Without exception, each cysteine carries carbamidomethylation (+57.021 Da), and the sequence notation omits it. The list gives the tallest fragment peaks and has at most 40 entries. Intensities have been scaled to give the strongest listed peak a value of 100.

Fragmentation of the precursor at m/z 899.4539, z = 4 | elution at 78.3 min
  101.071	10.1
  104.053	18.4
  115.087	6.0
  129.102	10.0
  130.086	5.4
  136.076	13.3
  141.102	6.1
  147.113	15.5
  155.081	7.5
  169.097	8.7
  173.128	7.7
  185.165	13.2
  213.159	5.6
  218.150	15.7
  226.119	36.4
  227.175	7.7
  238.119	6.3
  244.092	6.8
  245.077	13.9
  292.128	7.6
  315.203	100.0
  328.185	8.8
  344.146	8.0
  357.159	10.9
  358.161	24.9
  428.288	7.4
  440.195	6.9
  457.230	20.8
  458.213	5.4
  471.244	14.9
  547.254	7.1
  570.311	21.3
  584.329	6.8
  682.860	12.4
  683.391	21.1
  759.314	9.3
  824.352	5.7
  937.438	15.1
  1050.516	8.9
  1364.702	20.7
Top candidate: IVDEILLGEGMPQMTSMTVGQPGTYQYNLIPAK
Posterior probability: 90%
PTMs: none
Elemental formula: C159H256N38O50S3
Calculated mass: 3593.7820 Da
Precursor mass error: +1.3 ppm
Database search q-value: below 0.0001
What each peak is: [(147.113, "y1"), (218.150, "y2"), (315.203, "y3"), (428.288, "y4"), (1364.702, "y12"), (682.860, "y12^2"), (213.159, "b2"), (328.185, "b3"), (457.230, "b4"), (570.311, "b5"), (683.391, "b6"), (129.102, "y1-H2O"), (130.086, "y1-NH3"), (185.165, "a2"), (141.102, "int PA-CO"), (155.081, "int PG"), (169.097, "int PA"), (226.119, "int PQ"), (227.175, "int IL"), (244.092, "int GEG"), (245.077, "int DE"), (292.128, "int YQ"), (344.146, "int VDE"), (357.159, "int MPQ"), (358.161, "int DEI"), (471.244, "int DEIL"), (101.071, "Q immonium"), (104.053, "M immonium"), (136.076, "Y immonium")]

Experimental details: Recorded for this sample: material: cell pellet. The proteins were cleaved with trypsin. Analysis was carried out on Q Exactive.